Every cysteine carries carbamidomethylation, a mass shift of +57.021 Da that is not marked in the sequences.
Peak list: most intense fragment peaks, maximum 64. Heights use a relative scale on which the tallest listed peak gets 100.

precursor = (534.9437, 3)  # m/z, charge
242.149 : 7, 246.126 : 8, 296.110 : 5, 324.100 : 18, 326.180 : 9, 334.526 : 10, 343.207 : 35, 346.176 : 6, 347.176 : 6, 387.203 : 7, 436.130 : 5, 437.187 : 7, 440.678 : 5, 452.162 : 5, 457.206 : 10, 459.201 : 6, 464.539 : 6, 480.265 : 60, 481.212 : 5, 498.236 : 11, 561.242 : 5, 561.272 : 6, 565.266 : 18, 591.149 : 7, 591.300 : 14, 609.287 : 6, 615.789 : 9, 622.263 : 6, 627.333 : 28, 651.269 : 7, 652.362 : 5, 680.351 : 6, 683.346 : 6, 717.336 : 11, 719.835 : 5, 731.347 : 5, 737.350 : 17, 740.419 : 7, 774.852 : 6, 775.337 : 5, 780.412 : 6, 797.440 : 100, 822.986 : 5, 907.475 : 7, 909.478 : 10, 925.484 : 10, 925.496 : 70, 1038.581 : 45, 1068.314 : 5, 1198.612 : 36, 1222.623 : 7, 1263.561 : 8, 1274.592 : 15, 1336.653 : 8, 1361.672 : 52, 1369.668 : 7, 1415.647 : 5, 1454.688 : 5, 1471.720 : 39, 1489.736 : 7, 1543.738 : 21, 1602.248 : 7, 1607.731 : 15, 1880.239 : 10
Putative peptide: LQYCLQGLFHPAR
P(correct): 0.99
PTMs: only the fixed ones | Error: -2.7 ppm | Matched intensity: 56% | Backbone bonds with an ion: 10 of 12 | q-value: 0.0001 | From protein: Splicing factor 3B subunit 1 (Sf3b1, Q99NB9) | Organism: Mus musculus | Precursor neutral mass: 1601.809 Da | Termini: one end was not made by the enzyme | Order taken from the database: P11-R13
Peak identities: b2 at 242.149 | internal YC at 324.100 | y3-NH3 at 326.180 | y3 at 343.207 | b3-H2O at 387.203 | internal YCL at 437.187 | internal CLQG at 459.201 | y4 at 480.265 | y10-NH3++ at 591.300 | y5 at 627.333 | y6 at 740.419 | y7-NH3 at 780.412 | y7 at 797.440 | y8 at 925.496 | y9 at 1038.581 | y10 at 1198.612 | y11 at 1361.672 | y12 at 1489.736

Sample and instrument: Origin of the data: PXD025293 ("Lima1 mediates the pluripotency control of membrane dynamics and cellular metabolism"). Source organism: Mus musculus. The study examines the role of Lima1 in mouse embryos and pluripotent stem cells, including its control by the naive pluripotency circuit and its function in membrane blebbing and mitochondrial energetics. This proteomics dataset identifies potential Lima1 interactors by proximity-dependent biotinylation followed by enrichment of biotinylated peptides. The sample: treatment: proximity-dependent biotinylation of Lima1 interactors; extract: anti-biotin antibody enrichment of biotinylated peptides. Digest: trypsin. The experiment used timsTOF Pro as its mass spectrometer. Where isotope peaks gave a fragment's charge, it was converted to its singly charged m/z.